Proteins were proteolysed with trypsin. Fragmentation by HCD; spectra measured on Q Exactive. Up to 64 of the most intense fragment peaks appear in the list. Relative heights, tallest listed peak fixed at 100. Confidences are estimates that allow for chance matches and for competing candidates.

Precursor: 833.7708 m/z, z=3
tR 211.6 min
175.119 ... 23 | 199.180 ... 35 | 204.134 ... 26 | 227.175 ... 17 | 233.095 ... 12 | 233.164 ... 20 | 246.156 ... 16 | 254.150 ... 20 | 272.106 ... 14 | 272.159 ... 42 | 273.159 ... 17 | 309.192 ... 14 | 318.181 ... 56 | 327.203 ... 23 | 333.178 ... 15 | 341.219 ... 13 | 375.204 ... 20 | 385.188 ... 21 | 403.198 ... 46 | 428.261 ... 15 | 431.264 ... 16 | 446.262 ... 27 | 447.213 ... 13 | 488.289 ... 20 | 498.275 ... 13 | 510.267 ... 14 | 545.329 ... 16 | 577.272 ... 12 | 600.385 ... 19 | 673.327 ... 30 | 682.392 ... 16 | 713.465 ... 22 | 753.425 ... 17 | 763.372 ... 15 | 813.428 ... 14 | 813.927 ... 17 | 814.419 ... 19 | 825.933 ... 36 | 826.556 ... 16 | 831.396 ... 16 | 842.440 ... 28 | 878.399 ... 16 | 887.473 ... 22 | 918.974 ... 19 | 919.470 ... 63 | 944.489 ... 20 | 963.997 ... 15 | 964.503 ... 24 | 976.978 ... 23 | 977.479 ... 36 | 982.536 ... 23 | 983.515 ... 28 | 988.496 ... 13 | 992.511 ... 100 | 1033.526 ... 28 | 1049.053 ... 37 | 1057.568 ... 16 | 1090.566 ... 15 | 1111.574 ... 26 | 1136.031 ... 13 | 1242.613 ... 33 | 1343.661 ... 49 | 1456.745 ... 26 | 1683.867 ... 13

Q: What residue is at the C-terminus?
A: Residue: lysine (K).

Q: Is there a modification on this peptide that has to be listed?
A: No reportable modification.

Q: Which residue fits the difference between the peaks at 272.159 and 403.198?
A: Difference 131.039, in line with methionine (M) (residue mass 131.040).

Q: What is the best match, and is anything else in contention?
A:
  IGTMIGSGVGGLLTMETQAHVLEGK (0.99)

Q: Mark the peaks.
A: 199.18 internal LL-CO; 204.13 y2; 227.18 internal LL; 233.10 internal TM; 254.15 b3-H2O; 272.16 b3; 327.20 internal VGGL; 333.18 y3; 341.22 internal GGLL; 375.20 a4; 385.19 b4-H2O; 403.20 b4; 446.26 y4; 498.28 b5-H2O; 545.33 y5; 682.39 y6; 753.43 y7; 813.93 y15 2+; 842.44 y16 2+; 964.00 y19 2+; 964.50 y19 2+ iso1; 982.54 y9; 992.51 y20 2+; 1049.05 y21 2+; 1111.57 y10; 1242.61 y11; 1343.66 y12; 1456.75 y13; 1683.87 y16